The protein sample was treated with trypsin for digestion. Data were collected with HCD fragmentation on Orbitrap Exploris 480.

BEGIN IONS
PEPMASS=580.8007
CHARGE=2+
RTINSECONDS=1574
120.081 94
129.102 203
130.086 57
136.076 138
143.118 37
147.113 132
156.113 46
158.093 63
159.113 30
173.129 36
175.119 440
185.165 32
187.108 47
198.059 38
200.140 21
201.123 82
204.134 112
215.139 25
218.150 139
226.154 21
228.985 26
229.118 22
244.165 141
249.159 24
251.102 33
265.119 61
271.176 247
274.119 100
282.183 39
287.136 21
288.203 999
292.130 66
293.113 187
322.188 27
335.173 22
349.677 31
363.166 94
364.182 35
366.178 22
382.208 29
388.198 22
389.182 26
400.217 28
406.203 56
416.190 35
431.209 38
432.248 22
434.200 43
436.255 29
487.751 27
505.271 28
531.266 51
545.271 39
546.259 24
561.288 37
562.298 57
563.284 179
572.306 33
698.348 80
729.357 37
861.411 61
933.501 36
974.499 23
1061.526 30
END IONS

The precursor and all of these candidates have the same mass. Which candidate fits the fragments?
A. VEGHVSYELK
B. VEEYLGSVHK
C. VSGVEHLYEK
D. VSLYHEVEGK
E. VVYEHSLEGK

Pick D, VSLYHEVEGK.

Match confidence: very strong, 99%
Peak assignments:
- 129.102: y1-H2O
- 130.086: y1-NH3
- 136.076: imm. Y
- 147.113: y1
- 159.113: a2
- 187.108: b2
- 204.134: y2
- 282.183: b3-H2O
- 349.677: y6++
- 431.209: y7++
- 432.248: y4
- 487.751: y8++
- 531.266: y9++
- 561.288: y5
- 698.348: y6
- 729.357: b6
- 861.411: y7
- 974.499: y8
- 1061.526: y9